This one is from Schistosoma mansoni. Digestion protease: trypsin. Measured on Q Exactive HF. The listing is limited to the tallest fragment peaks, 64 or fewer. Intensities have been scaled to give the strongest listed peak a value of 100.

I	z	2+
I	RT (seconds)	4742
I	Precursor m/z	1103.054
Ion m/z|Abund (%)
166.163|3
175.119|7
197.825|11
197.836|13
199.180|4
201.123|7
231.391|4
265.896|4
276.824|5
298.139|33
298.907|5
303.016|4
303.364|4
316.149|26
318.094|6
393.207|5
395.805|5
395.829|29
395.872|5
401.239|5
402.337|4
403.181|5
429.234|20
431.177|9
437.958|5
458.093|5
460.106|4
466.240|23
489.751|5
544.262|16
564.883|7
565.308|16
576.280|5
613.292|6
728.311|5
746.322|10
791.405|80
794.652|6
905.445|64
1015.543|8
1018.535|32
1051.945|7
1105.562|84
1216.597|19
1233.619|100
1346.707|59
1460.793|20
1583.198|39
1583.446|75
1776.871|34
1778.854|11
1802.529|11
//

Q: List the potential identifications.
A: DSLISDDLIQSINPEVYQR
Confidence: very high, 98%

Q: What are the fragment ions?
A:
175.119,y1
201.123,SL internal
298.139,b3-H2O
316.149,b3
318.094,SDD internal
401.239,a4
429.234,b4
431.177,ISDD internal
466.240,y3
565.308,y4
728.311,b7-H2O
746.322,b7
791.405,y6
905.445,y7
1018.535,y8
1105.562,y9
1216.597,y10-NH3
1233.619,y10
1346.707,y11
1776.871,y15

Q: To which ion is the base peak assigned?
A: At m/z 1233.619 the ion is y10, which denotes the last 10 residues (QSINPEVYQR), charge 1+.